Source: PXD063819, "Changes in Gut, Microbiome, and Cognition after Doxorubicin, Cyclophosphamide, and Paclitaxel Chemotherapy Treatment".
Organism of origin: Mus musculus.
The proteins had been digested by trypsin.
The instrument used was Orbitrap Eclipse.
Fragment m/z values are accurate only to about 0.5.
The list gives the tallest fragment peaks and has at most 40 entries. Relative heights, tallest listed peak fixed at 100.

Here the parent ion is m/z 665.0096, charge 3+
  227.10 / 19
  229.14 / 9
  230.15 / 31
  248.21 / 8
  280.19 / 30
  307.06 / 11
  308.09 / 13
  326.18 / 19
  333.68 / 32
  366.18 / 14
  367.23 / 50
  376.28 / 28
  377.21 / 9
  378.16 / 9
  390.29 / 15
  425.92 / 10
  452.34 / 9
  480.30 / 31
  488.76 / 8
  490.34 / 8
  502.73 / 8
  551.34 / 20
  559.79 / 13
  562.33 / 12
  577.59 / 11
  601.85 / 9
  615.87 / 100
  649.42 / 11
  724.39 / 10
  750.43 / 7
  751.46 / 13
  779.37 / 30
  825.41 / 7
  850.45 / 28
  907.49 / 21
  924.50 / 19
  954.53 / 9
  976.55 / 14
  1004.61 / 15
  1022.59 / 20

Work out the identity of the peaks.
376.28 = y1 +K(tmt); 562.33 = y2 +W; 649.42 = y3 +S; 750.43 = y4 +T; 490.34 = b2 +(tmt)-FL; 724.39 = b4 +SF; 825.41 = b5 +T; 954.53 = b6 +E

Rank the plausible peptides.
(tmt)-FLSFTEEC(cam)TSWK(tmt)
Reliability: near certain

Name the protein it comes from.
von Willebrand factor A domain-containing protein 8 (Vwa8, Q8CC88), residues 1093 to 1104.

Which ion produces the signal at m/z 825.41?
The ion at m/z 825.41 is b5, corresponding to the first 5 residues (FLSFT), charge 1+.

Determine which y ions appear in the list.
y1, y2, y3 and y4.

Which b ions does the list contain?
b2, b4, b5 and b6.